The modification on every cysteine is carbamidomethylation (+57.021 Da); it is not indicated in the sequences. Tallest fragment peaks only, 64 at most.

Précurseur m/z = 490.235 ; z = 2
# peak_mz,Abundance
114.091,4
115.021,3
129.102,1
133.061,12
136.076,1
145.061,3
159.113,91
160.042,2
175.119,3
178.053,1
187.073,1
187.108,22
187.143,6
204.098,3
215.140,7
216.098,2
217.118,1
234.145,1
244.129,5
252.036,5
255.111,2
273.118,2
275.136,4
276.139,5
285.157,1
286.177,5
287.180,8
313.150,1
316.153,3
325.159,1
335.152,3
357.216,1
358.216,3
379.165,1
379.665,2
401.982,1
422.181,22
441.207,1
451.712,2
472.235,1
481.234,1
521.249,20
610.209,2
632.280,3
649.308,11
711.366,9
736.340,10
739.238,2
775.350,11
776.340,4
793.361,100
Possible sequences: {"SVGSQVSCR": "near certain"}
Modified residues: only the fixed ones
Calculated mass: 978.4553 Da
Matched intensity: 76%
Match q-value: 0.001
Species: Homo sapiens
Specificity: one end was not made by the enzyme
Order taken from the database: S1-V2
Fragment annotation:
- int GS, 145.061
- a2, 159.113
- y1, 175.119
- b2, 187.108
- int SQ, 216.098
- b3, 244.129
- int GSQ, 273.118
- b4-H2O, 313.150
- y5-H2O++, 316.153
- y5++, 325.159
- y2, 335.152
- y3, 422.181
- b5-H2O, 441.207
- p-H2O++, 481.234
- y4, 521.249
- y5-NH3, 632.280
- y5, 649.308
- y6, 736.340
- y7-H2O, 775.350
- y7-NH3, 776.340
- y7, 793.361

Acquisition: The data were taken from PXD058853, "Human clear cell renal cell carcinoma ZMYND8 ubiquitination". The material is from Homo sapiens. Recorded for this sample: strain: HEK293T; material: cell lysate immunoprecipitate; genotype: overexpression of tagged ZMYND8, ubiquitin and SPOP. Peptides were produced with trypsin as the protease. The measurements were made on LTQ Orbitrap Elite. Fragment peaks have been charge-reduced to 1+ wherever their charge could be determined.